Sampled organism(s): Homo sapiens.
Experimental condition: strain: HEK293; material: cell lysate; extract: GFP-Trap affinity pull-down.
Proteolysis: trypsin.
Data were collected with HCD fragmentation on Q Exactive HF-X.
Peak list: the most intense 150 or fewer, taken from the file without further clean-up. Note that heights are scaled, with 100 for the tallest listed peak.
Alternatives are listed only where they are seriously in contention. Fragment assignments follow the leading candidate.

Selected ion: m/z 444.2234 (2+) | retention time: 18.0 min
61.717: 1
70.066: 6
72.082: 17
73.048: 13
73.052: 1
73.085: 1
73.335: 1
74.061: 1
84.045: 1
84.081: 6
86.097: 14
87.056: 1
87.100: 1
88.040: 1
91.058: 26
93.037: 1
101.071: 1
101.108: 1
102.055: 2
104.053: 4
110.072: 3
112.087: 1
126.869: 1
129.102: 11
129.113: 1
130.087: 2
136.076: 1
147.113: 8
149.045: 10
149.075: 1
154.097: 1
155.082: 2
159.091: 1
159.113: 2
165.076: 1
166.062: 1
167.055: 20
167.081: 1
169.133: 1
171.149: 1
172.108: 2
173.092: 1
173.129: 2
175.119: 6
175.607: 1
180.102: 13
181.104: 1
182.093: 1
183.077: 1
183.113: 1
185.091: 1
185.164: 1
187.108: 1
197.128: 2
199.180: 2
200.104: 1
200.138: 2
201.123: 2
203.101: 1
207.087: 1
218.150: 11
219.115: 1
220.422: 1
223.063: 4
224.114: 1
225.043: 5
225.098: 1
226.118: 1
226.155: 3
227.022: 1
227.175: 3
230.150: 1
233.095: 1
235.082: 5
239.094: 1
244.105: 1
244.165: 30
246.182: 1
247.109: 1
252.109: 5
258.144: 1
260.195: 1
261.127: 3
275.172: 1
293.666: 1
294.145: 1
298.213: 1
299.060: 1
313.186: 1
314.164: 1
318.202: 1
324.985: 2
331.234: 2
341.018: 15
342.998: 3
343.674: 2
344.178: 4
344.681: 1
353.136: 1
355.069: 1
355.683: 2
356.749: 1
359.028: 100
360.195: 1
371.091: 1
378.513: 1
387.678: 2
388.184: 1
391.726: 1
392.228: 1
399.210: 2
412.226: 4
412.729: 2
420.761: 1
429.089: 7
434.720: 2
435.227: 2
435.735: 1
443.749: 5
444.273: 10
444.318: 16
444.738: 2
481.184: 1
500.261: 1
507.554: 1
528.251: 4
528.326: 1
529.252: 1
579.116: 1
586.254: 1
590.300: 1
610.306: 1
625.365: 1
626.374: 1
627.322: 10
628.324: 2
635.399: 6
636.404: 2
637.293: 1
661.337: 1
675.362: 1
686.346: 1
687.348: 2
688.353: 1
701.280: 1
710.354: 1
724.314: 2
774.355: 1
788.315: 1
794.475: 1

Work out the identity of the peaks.
imm. V 72.08, imm. V+i 73.09, imm. E-H2O 84.05, imm. L/I 86.10, imm. L/I+i 87.10, imm. E 102.06, imm. M 104.05, imm. H 110.07, imm. R-NH3 112.09, imm. R 129.11, y1 175.12, b2-CH4SO 197.13, b2 261.13, y5^2 314.16, y6-CH4SO^2 355.68, b3 360.20, y6^2 387.68, y3 399.21, prec-CH4SO^2 412.23, prec-CH4SO^2+i 412.73, y4 528.25, y4+i 529.25, y5 627.32, y5+i 628.32, y6-CH4SO 710.35, y6 774.36

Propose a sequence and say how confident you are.
LM[+15.9949]VESHR
Certainty: 0.99